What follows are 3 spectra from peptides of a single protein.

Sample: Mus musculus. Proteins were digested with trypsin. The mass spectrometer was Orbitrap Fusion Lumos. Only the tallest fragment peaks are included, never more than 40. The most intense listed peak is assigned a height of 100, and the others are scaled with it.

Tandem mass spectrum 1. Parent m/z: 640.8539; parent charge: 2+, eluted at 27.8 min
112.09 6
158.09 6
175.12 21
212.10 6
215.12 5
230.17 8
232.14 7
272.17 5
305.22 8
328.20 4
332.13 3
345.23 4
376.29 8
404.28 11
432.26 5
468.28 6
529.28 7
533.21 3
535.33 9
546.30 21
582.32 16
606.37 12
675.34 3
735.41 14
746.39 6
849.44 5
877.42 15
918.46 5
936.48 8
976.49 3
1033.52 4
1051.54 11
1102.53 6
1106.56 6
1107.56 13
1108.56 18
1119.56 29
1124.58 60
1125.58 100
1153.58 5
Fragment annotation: 112.09 = imm(R-NH3); 158.09 = y1-NH3; 175.12 = y1; 215.12 = y2-NH3; 232.14 = y2; 305.22 = whole tag; 328.20 = y3-NH3; 332.13 = internal MAE; 345.23 = y3; 376.29 = a1; 404.28 = b1; 432.26 = y4; 529.28 = y5-NH3; 535.33 = b2; 546.30 = y5; 606.37 = b3; 675.34 = y6; 735.41 = b4; 746.39 = y7; 849.44 = b5; 877.42 = y8; 918.46 = b6-H2O; 936.48 = b6
Best match: (tmtpro)-VMAENSIGR [confident]

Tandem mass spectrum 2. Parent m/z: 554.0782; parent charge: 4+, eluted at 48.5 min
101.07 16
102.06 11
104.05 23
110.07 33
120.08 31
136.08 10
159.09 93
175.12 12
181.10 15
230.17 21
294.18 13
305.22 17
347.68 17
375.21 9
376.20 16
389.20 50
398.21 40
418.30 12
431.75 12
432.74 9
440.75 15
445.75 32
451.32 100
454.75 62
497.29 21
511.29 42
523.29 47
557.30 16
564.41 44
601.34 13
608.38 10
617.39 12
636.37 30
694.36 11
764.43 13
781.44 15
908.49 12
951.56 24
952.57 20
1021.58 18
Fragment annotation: 104.05 = imm(M); 110.07 = imm(H); 159.09 = imm(W); 305.22 = whole tag; 347.68 = b3++; 389.20 = b4-H2O++; 398.21 = b4++; 445.75 = b5-H2O++; 451.32 = y1; 454.75 = b5++; 511.29 = b6++; 557.30 = b2; 564.41 = y2; 601.34 = b8-H2O++; 694.36 = b3; 908.49 = b5; 1021.58 = b6
Best match: (tmtpro)-HDHTLIPTIMWLK(tmtpro) [confident]

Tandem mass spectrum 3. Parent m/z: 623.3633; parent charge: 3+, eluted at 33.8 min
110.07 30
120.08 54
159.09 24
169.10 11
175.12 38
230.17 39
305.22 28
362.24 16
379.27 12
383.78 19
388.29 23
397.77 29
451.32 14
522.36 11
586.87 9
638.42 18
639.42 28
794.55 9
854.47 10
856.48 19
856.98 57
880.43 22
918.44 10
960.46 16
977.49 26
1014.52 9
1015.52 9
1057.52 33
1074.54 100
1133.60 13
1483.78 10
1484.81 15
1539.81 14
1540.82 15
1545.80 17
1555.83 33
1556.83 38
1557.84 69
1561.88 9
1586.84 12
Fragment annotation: 120.08 = imm(F); 159.09 = imm(W); 175.12 = y1; 305.22 = whole tag; 362.24 = b1; 397.77 = b2++; 586.87 = b6++; 880.43 = y7; 960.46 = y8-NH3; 977.49 = y8; 1057.52 = y9-NH3; 1074.54 = y9
Best match: (tmtpro)-GK(tmtpro)PPPSFSWTR [confident]

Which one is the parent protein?
Neuronal cell adhesion molecule (Nrcam, Q810U4).

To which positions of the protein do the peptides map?
GKPPPSFSWTR (66-76), HDHTLIPTIMWLK (565-577), VMAENSIGR (715-723).

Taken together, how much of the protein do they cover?
33/1256 residues (3%).